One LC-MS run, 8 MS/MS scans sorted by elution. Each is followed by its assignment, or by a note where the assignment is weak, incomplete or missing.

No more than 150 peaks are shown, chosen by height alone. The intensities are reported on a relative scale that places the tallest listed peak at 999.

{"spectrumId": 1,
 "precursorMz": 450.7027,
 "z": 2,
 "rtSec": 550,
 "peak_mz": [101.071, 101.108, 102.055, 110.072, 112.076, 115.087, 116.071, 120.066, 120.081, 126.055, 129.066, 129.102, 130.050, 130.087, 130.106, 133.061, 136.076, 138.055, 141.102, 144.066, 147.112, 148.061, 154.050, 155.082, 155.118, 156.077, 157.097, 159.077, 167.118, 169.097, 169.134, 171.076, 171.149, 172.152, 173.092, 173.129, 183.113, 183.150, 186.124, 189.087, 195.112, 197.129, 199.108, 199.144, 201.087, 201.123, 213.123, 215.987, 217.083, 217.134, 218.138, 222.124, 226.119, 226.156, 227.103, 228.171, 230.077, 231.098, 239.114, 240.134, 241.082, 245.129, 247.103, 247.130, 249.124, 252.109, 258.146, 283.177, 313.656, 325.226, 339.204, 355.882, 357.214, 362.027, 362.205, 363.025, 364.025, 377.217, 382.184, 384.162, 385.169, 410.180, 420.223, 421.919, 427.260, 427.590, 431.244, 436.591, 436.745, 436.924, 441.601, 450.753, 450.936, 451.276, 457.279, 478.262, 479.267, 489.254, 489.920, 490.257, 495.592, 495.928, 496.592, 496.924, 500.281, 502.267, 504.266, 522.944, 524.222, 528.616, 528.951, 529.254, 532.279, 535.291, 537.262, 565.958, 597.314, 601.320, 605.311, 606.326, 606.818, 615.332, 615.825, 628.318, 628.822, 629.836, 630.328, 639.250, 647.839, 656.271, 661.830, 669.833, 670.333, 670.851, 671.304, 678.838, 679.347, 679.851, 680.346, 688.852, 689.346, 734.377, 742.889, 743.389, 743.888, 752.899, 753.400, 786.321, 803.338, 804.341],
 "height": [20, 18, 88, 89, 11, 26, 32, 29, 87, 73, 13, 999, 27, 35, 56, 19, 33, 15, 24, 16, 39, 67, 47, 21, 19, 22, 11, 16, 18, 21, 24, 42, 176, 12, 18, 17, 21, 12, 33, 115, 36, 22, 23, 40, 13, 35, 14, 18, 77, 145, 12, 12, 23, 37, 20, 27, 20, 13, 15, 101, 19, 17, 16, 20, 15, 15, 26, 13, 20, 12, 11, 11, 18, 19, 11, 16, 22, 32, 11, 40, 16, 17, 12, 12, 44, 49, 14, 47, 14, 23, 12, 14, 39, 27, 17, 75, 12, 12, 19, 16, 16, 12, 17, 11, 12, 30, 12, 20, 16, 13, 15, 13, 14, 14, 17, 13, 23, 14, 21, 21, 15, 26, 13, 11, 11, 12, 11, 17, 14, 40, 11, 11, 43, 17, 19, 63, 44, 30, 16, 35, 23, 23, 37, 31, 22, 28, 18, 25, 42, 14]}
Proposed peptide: PFGNTHNN
Confidence: uncertain
Precursor neutral mass: 899.391 Da
Assignments: immonium H at 110.07, immonium F at 120.08, y1 at 133.06, a2 at 217.13, a2+i at 218.14, y2-NH3 at 230.08, b2 at 245.13, y2 at 247.10, y3 at 384.16, y3+i at 385.17, y6-NH3 at 639.25, y6 at 656.27, y7-NH3 at 786.32, y7 at 803.34, y7+i at 804.34

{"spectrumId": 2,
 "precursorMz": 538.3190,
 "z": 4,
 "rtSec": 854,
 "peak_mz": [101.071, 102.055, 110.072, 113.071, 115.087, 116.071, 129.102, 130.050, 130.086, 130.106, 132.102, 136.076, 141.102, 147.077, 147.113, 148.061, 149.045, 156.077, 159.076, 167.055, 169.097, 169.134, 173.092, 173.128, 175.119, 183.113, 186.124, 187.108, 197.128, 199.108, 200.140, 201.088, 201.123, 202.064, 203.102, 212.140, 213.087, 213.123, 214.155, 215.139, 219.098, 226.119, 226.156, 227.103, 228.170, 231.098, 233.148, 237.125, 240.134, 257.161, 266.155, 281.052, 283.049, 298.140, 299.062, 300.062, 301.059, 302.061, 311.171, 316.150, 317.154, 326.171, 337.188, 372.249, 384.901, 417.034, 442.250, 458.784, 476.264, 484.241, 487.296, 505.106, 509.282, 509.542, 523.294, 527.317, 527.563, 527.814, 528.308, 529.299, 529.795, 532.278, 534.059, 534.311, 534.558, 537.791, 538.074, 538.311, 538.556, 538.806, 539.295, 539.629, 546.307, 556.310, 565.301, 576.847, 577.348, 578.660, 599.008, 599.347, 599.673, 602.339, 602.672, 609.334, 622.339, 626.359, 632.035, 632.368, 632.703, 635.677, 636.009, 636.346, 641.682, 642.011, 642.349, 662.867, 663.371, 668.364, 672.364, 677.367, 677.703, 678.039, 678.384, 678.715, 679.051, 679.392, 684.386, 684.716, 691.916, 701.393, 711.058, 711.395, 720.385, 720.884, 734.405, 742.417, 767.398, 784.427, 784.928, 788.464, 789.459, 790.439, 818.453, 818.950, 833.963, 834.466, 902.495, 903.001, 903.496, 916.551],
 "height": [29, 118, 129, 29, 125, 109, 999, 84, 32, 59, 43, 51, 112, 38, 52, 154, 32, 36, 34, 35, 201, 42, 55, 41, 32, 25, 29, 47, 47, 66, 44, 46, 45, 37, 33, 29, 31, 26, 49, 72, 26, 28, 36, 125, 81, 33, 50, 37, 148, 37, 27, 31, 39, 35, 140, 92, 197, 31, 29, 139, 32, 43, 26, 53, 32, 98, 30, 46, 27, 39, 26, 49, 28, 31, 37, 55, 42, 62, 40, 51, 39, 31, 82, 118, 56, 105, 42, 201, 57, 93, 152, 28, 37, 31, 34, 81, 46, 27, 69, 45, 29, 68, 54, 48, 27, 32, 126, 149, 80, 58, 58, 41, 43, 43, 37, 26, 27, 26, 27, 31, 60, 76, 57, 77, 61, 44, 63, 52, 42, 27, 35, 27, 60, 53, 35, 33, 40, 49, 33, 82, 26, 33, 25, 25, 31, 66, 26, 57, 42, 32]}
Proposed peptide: none found
Precursor neutral mass: 2149.247 Da

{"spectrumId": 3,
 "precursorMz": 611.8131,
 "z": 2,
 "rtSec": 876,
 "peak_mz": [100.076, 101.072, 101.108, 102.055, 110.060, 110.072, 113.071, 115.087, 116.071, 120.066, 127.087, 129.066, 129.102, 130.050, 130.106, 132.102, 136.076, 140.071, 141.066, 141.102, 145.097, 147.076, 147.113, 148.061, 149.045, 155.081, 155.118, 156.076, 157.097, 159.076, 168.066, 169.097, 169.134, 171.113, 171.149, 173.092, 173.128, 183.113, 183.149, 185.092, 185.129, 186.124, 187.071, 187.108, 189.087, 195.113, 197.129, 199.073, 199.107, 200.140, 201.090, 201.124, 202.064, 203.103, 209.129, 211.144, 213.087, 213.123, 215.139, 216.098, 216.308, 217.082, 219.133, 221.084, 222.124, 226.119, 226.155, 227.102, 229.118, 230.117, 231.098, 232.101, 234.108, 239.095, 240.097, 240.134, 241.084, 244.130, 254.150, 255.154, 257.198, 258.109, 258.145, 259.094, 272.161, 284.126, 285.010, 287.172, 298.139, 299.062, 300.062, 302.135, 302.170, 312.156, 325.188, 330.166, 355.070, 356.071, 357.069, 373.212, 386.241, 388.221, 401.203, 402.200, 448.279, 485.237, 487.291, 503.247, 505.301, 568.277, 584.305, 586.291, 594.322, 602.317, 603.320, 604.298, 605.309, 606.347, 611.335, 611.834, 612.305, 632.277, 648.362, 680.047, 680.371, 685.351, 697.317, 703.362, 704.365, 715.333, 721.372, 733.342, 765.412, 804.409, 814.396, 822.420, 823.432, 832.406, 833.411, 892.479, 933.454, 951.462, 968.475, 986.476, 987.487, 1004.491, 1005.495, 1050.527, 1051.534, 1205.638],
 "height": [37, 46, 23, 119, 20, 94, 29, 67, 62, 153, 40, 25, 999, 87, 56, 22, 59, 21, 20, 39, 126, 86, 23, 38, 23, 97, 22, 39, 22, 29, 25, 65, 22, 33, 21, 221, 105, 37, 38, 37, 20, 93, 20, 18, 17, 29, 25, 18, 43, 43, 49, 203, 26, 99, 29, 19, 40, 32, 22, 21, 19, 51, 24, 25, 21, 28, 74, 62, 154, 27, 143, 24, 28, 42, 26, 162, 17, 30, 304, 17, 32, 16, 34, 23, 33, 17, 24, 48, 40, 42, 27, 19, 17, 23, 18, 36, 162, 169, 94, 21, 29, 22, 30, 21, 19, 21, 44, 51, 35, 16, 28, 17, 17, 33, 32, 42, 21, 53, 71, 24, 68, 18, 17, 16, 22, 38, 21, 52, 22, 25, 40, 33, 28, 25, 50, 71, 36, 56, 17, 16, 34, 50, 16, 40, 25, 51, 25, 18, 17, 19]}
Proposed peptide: ATVETDTGKTVT
Confidence: secure
Precursor neutral mass: 1221.612 Da
Assignments: immonium K at 101.11, y1-H2O at 102.06, y1 at 120.07, a2 at 145.10, b2-H2O at 155.08, b2 at 173.09, y2-H2O at 201.12, y2 at 219.13, b3-H2O at 254.15, b3-H2O+i at 255.15, b3 at 272.16, internal TGK at 287.17, y3-H2O at 302.17, internal TVE-H2O at 312.16, internal TVE at 330.17, internal GKTV at 386.24, internal TGKT at 388.22, b4 at 401.20, internal DTGK at 402.20, y4 at 448.28, y5-H2O at 487.29, y5 at 505.30, y6 at 606.35, y7-H2O at 703.36, y7-H2O+i at 704.37, y7 at 721.37, y8-H2O at 804.41, y8 at 822.42, y9-H2O at 933.45, y9 at 951.46, b10-H2O at 986.48, b10-H2O+i at 987.49, b10 at 1004.49, b10+i at 1005.50, y10 at 1050.53, y10+i at 1051.53

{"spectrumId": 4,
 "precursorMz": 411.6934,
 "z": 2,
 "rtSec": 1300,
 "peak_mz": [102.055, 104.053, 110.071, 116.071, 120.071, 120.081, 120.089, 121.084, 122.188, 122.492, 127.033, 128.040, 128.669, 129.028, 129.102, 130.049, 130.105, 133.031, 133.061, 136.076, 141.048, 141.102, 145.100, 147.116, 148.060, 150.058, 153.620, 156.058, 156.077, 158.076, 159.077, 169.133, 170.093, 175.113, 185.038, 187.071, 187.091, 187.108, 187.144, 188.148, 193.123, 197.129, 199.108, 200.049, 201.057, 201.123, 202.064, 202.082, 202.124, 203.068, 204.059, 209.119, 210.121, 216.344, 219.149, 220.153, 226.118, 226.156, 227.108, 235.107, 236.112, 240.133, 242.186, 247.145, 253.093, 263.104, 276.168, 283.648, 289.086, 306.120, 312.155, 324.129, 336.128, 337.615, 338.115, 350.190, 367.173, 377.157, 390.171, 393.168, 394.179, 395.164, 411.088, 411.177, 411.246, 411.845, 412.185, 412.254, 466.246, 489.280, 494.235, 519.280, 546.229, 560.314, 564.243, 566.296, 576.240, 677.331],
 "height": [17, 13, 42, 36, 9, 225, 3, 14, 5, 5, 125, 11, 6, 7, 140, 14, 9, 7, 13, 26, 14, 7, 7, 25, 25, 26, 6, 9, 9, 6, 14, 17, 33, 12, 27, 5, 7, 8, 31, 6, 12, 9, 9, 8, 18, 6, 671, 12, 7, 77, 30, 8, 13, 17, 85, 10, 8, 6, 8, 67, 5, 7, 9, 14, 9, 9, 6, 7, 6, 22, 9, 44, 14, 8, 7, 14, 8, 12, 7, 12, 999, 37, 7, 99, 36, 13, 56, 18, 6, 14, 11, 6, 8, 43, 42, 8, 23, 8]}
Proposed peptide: no confident match
Precursor neutral mass: 821.372 Da

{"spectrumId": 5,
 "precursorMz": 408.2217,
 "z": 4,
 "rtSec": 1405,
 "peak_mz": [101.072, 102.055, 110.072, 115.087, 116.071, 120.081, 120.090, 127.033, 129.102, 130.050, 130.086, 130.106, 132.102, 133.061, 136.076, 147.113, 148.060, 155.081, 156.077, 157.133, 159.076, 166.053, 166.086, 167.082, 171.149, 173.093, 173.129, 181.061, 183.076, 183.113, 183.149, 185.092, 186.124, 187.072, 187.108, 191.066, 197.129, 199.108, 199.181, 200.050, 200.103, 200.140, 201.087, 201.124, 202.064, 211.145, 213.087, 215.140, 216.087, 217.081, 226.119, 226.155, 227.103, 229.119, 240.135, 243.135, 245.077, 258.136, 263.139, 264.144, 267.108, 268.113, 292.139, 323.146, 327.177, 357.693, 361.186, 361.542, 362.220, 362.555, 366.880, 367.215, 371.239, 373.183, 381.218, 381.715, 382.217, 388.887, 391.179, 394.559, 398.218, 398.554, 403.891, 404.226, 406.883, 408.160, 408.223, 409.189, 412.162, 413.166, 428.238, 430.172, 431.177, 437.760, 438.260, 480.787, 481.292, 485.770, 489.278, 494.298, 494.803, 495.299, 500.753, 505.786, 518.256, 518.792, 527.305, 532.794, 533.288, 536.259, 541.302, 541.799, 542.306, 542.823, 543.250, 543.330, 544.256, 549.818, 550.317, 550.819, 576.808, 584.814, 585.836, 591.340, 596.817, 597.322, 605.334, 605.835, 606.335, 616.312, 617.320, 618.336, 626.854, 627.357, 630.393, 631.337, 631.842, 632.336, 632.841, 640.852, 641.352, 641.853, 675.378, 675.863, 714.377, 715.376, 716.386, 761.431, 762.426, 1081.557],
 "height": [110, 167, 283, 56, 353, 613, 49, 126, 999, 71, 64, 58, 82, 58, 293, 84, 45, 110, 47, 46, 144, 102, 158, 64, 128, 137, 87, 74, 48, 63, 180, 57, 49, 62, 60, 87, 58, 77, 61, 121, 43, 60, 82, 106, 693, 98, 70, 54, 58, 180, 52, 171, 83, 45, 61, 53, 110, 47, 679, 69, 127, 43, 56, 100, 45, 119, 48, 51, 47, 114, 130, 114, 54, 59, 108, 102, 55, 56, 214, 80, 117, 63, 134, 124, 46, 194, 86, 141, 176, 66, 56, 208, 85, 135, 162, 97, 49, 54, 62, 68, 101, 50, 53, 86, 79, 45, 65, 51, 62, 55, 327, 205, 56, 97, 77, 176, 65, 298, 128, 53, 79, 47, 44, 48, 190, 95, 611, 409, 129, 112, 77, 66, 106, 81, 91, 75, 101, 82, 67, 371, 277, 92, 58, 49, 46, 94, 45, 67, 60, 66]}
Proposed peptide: KPEKERIEAQASPF
Confidence: secure
Precursor neutral mass: 1628.858 Da
Assignments: immonium Q at 101.07, immonium E at 102.06, immonium F at 120.08, y1 at 166.09, b2 at 226.16, y2 at 263.14, y2+i at 264.14, b10^3 at 403.89, b10^3+i at 404.23, prec^4 at 408.22, b8^2 at 505.79, b9-NH3^2 at 532.79, b9^2 at 541.30, b9^2+i at 541.80, b10-NH3^2 at 596.82, b10-NH3^2+i at 597.32, b10^2 at 605.33, b10^2+i at 605.84, b10^2+2i at 606.34, b11-H2O^2 at 631.84, b11-NH3^2 at 632.34, b11-NH3^2+i at 632.84, b11^2 at 640.85, b11^2+i at 641.35, b11^2+2i at 641.85

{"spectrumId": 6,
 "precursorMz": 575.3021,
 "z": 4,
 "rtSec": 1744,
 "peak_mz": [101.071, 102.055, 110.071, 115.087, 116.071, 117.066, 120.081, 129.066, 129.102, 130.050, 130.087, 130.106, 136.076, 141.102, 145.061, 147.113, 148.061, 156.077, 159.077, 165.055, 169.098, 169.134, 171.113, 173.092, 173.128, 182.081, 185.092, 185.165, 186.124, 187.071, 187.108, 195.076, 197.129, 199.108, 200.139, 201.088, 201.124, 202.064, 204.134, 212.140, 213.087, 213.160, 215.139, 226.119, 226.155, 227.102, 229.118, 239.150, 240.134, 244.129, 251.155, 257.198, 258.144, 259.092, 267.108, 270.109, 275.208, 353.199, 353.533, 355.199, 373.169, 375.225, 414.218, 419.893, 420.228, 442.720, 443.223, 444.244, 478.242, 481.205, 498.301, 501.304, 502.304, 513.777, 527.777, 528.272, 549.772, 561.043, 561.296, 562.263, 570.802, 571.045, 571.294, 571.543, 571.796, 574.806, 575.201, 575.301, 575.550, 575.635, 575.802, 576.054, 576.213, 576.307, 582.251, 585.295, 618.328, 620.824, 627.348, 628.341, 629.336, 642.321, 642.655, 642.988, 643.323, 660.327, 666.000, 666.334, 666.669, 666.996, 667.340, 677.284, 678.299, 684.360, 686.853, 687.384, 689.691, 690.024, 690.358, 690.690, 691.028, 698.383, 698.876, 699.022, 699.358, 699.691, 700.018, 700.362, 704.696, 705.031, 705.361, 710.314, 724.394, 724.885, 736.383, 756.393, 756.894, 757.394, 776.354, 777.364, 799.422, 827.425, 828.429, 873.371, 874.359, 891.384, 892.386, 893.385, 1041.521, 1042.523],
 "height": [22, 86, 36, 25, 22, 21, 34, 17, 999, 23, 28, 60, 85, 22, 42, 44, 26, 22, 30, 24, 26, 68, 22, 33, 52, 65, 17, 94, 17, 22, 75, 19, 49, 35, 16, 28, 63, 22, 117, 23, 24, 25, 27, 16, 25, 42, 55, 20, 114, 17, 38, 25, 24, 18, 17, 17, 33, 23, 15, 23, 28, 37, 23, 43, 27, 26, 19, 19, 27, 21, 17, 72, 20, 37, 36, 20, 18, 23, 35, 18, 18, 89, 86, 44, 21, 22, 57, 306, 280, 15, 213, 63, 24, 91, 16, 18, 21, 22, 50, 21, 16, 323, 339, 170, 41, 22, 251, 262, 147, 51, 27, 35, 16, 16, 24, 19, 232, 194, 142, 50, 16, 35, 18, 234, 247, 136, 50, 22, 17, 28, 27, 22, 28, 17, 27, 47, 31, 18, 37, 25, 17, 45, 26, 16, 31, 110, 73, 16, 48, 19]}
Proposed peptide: VRELEAEVDAEQRRGADAVKG
Confidence: secure
Precursor neutral mass: 2297.179 Da
Assignments: immonium Q at 101.07, immonium E at 102.06, b2-NH3^2 at 120.08, y2-H2O at 186.12, y2-NH3 at 187.11, y2 at 204.13, b2-NH3 at 239.15, y10^3 at 353.20, y10^3+i at 353.53, b7^2 at 414.22, y12^3 at 419.89, y12^3+i at 420.23, b4 at 498.30, b14^3 at 561.30, prec-H2O^4 at 570.80, prec-NH3^4 at 571.05, prec-NH3^4+i at 571.29, prec-NH3^4+2i at 571.54, prec-NH3^4+3i at 571.80, prec^4 at 575.30, prec^4+i at 575.55, prec^4+2i at 575.80, prec^4+3i at 576.05, y12-NH3^2 at 620.82, b5 at 627.35, y12^2 at 629.34, b17^3 at 642.32, b17^3+i at 642.66, b17^3+2i at 642.99, b17^3+3i at 643.32, b18^3 at 666.00, b18^3+i at 666.33, b18^3+2i at 666.67, y13^2 at 686.85, b6 at 698.38, b19^3 at 699.02, b19^3+i at 699.36, b19^3+2i at 699.69, y14^2 at 736.38, y8-NH3 at 756.39, y8-NH3+i at 757.39, b7 at 827.43, b7+i at 828.43, b9 at 1041.52, b9+i at 1042.52

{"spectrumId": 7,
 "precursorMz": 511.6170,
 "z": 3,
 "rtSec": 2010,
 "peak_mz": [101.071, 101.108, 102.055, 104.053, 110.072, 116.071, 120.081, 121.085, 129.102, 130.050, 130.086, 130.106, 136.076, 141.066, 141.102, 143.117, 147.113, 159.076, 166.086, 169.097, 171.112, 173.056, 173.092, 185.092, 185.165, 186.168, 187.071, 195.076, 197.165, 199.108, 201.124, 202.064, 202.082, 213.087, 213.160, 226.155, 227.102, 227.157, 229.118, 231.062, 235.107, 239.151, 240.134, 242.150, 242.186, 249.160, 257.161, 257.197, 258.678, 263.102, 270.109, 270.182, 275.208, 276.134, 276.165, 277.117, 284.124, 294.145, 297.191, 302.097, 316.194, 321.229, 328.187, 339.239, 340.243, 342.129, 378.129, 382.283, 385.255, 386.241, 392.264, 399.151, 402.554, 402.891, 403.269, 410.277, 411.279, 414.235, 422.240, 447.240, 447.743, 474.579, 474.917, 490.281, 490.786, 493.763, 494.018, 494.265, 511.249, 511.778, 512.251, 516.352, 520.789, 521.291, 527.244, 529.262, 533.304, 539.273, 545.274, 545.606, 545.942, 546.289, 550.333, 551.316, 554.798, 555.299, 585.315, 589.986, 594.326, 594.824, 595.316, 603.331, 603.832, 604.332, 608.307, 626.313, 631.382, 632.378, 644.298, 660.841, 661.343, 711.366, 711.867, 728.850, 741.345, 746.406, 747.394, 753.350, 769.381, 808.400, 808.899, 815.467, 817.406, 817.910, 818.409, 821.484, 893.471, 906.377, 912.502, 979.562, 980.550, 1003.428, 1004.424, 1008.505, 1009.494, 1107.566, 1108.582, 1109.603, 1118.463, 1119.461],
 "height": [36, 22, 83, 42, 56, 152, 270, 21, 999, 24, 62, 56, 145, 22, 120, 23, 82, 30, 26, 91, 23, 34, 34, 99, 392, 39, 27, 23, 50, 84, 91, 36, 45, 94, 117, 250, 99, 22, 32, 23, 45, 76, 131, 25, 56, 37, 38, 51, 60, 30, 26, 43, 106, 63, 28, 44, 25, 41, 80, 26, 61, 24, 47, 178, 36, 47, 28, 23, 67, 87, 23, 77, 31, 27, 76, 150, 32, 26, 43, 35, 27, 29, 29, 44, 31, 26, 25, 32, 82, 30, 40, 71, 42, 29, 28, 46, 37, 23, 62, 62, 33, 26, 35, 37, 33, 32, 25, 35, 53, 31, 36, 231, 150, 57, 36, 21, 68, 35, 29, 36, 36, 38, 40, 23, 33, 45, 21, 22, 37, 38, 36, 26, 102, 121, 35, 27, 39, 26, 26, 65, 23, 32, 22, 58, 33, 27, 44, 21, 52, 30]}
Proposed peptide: VIDGVTYPGNIKEK
Confidence: outside chance
Precursor neutral mass: 1531.829 Da
Assignments: immonium K at 101.11, immonium E at 102.06, y1-H2O at 129.10, y1-NH3 at 130.09, y1-H2O+i at 130.11, immonium Y at 136.08, y1 at 147.11, a2 at 185.17, a2+i at 186.17, b2 at 213.16, y5^2 at 316.19, b3 at 328.19, y3-H2O at 386.24, y11^3 at 402.55, y11^3+i at 402.89, y11-H2O^2 at 594.33, y11-H2O^2+i at 594.82, y11^2 at 603.33, y11^2+i at 603.83, y11^2+2i at 604.33, y5 at 631.38, y12^2 at 660.84, y12^2+i at 661.34

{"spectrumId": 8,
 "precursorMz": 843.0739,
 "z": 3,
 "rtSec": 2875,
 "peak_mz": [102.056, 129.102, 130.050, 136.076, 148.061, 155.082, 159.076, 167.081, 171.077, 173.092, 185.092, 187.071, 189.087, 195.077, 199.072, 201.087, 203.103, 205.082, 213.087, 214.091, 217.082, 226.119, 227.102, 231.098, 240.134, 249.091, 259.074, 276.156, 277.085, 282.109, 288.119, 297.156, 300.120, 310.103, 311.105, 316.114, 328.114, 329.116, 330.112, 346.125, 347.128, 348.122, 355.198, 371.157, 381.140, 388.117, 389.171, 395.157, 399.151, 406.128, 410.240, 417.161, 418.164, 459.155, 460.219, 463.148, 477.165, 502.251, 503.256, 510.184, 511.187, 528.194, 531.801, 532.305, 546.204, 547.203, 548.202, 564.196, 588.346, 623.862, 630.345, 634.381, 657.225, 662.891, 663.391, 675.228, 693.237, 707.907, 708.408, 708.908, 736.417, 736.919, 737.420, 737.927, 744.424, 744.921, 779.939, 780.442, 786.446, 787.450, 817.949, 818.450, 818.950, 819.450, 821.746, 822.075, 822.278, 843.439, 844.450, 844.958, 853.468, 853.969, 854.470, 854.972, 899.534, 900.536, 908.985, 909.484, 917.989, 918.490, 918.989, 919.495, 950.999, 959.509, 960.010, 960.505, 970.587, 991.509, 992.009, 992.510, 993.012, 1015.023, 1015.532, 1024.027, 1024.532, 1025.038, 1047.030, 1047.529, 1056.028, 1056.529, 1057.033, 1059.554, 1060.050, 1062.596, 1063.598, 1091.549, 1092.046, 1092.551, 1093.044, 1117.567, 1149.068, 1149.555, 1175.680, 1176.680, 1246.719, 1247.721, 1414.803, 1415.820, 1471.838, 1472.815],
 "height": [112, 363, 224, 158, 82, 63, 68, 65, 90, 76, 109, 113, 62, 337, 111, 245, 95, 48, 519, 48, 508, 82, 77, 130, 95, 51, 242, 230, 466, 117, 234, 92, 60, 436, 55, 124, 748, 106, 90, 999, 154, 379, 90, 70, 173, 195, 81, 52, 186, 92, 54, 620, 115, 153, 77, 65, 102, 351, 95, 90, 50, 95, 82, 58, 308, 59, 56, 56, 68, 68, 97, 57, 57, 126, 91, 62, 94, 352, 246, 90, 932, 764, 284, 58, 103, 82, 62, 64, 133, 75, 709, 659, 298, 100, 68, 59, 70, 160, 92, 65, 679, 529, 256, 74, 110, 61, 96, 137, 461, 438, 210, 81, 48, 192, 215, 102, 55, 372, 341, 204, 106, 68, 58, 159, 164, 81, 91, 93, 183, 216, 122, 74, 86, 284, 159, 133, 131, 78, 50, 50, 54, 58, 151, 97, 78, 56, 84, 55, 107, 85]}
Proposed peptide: unidentified
Precursor neutral mass: 2526.200 Da

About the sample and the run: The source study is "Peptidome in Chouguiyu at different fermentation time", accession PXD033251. Organism of origin: Siniperca chuatsi. The study profiles the peptidome of Chouguiyu, a traditional fermented mandarin fish, after 0, 4 and 8 days of fermentation, with three samples per time point. It aims to identify ACE inhibitory peptides, their precursor proteins, and the microbes whose proteases may form them. Fish homogenised in 0.01 M HCl, ethanol precipitation of protein, desalting, lyophilisation, Oasis HLB and MCX cleanup; Easy-nLC 1200 C18 90 min gradient, Q Exactive HF-X positive mode, m/z 350-1500, data-dependent top-20 MS/MS. Experimental condition: material: fermented fish (Chouguiyu); treatment: spontaneous fermentation; time: 8 days fermentation; extract: peptide extract (0.01 M HCl, ethanol deproteinised). Enzyme field: none; sample not digested. Fragmentation technique: HCD.